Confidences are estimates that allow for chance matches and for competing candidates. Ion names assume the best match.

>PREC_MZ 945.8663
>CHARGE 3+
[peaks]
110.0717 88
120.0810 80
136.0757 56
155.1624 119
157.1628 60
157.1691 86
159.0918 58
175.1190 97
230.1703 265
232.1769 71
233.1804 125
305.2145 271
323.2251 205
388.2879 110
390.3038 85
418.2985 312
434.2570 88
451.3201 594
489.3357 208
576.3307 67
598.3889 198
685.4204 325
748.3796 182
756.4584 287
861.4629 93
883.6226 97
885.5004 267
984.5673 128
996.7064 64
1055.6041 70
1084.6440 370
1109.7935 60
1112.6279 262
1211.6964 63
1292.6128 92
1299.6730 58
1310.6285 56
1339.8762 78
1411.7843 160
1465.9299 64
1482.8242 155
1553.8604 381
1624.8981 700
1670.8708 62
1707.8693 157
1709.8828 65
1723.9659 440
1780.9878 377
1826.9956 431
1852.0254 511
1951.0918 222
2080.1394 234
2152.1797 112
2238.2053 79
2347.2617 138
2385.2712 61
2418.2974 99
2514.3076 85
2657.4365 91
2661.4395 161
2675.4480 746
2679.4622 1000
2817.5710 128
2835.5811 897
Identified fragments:
ion	m/z
y1	451.3201
y2	598.3889
y3	685.4204
y4	756.4584
y5	885.5004
y6	984.5673
y7	1055.6041
y8	1112.6279
y9	1211.6964
y20	2347.2617
y21	2418.2974
b1	418.2985
b2	489.3357
b7	1084.6440
b10	1411.7843
b11	1482.8242
b12	1553.8604
b13	1624.8981
b14	1723.9659
b15	1780.9878
b16	1852.0254
b17	1951.0918
b18	2080.1394
b20	2238.2053
b21	2385.2712
a1	390.3038
parent	2835.5811
immonium F	120.0810
tag ion	305.2145
Top candidate: [TMTpro]-LAPLNRDPTEAAAVGAVEASFK[TMTpro]
Probability: 0.99
Runners-up: -
Molecular formula: C114[13C]14H209N29[15N]4O38
Error: -0.6 ppm
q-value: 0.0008
From protein: Pyruvate kinase (PKM, A0A9F2Q4F9)
Protein positions: 396-417
Organism: Python bivittatus
Measured neutral mass: 2834.577 Da
Residues the ladder does not order: P3-D7, P8-E10

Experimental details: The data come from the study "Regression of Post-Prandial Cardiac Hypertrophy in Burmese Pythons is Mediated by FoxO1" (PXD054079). The sample analysed here came from Python bivittatus. Experimental condition: material: heart ventricle tissue; mixed: pooled feeding timepoints (TMT multiplex). enzyme=trypsin. The instrument was Q Exactive HF-X. Processing: isotope clusters collapsed and converted to charge 1; other peaks left as measured.